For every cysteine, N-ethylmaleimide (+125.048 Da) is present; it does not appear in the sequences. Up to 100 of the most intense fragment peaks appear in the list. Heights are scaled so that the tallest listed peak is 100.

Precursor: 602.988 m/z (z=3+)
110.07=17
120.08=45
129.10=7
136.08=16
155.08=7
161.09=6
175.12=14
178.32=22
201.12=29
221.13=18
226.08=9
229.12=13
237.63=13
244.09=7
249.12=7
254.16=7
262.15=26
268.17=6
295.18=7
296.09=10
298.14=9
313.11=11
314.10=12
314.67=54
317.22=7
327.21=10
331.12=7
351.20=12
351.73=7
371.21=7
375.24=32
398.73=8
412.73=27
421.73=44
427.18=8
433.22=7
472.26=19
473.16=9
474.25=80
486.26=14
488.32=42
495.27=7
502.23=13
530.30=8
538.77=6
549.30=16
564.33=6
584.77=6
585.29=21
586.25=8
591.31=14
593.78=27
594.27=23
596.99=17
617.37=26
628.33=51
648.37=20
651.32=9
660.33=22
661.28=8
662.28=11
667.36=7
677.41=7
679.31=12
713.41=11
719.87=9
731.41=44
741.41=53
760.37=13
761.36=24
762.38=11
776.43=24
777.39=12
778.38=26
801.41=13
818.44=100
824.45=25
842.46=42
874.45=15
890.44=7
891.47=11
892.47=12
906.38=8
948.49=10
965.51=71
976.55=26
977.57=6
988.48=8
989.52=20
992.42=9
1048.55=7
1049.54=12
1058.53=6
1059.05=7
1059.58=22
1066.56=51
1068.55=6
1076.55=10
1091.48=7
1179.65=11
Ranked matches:
1. RGLM(+15.99)PGLTFSNELISR, probability 0.99
Modifications: oxidation on M4
Calculated monoisotopic mass: 1805.9458 Da
Backbone bonds with an ion: 12 of 15
Residues whose order the peaks leave open: R1-L3, P5-G6
Ion assignments: 175.12 is y1, 262.15 is y2, 375.24 is y3, 488.32 is y4, 617.37 is y5, 731.41 is y6, 818.44 is y7, 965.51 is y8, 1066.56 is y9, 1179.65 is y10, 667.36 is y12²⁺, 327.21 is b3, 474.25 is b4, 237.63 is b4²⁺, 628.33 is b6, 314.67 is b6²⁺, 741.41 is b7, 371.21 is b7²⁺, 842.46 is b8, 421.73 is b8²⁺, 989.52 is b9, 495.27 is b9²⁺, 1076.55 is b10, 660.33 is b12²⁺, 801.41 is y7-NH3, 948.49 is y8-NH3, 1048.55 is y9-H2O, 1049.54 is y9-NH3, 229.12 is b4-NH3²⁺, 564.33 is b6-CH4SO, 824.45 is b8-H2O, 412.73 is b8-H2O²⁺, 486.26 is b9-H2O²⁺, 1058.53 is b10-H2O, 651.32 is b12-H2O²⁺, 713.41 is a7, 596.99 is precursor-H2O³⁺, 155.08 is internal PG, 201.12 is internal IS, 221.13 is internal TF-CO, 226.08 is internal NE-H2O, 244.09 is internal NE, 249.12 is internal TF, 268.17 is internal PGL, 313.11 is internal SNE-H2O, 331.12 is internal SNE, 120.08 is imm(F)

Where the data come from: Organisms in this study: Yarrowia lipolytica and Rhodotorula toruloides. Recorded for this sample: strain: IFO0880; material: cells; method: label-free data-dependent acquisition, Orbitrap Fusion Lumos. The protein sample was treated with trypsin for digestion. Fragmentation was carried out by HCD.